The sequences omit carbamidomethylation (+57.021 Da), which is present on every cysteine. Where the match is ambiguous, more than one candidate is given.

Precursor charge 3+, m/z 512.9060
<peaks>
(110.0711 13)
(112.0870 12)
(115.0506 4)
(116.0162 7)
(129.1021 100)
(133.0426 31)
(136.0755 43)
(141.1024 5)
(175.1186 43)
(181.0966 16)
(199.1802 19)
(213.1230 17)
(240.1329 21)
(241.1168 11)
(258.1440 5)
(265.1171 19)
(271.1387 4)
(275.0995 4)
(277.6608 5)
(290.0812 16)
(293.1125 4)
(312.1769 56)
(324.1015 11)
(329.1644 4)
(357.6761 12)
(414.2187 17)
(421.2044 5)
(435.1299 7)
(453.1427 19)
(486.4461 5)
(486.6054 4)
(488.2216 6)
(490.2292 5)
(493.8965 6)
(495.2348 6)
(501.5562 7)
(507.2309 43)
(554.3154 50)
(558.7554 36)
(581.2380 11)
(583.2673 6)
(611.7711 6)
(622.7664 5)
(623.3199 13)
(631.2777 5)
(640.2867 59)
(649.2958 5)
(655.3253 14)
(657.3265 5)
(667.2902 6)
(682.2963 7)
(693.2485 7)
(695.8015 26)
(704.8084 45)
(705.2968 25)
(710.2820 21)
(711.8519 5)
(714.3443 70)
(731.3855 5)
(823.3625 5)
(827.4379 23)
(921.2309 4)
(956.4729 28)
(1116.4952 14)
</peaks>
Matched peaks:
175.12	y(1)+
312.18	y(2)+
554.32	y(3)+
277.66	y(3)++
714.34	y(4)+
357.68	y(4)++
414.22	y(5)++
956.47	y(6)+
1116.50	y(7)+
558.76	y(7)++
640.29	y(8)++
704.81	y(9)++
258.14	b(2)+
421.20	b(3)+
581.24	b(4)+
710.28	b(5)+
823.36	b(6)+
631.28	y(8)-H2O++
695.80	y(9)-H2O++
240.13	b(2)-H2O+
241.12	b(2)-NH3+
693.25	b(5)-NH3+
507.23	precursor-NH3+++
265.12	EY-CO internal
275.10	EY-H2O internal
290.08	CE internal
293.11	EY internal
324.10	YC internal
435.13	EYC-H2O internal
453.14	EYC internal
110.07	Imm-H
112.09	Imm-R-NH3
133.04	Imm-C(cam)
136.08	Imm-Y
Likeliest peptide: KEYCELCK[GG]HR
Reliability: high, 99%
Formula: C63H101N21O20S2
Mass error: -0.7 ppm
Share of listed intensity explained: 69%
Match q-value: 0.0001
Organism: Mus musculus
Measured neutral mass: 1535.696 Da

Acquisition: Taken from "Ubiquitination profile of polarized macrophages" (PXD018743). Sample from Mus musculus. Recorded for this sample: material: macrophages; treatment: vehicle (PBS); extract: K-ε-GG ubiquitin remnant peptide enrichment. Digestion was done with trypsin. These are HCD spectra acquired on Q Exactive.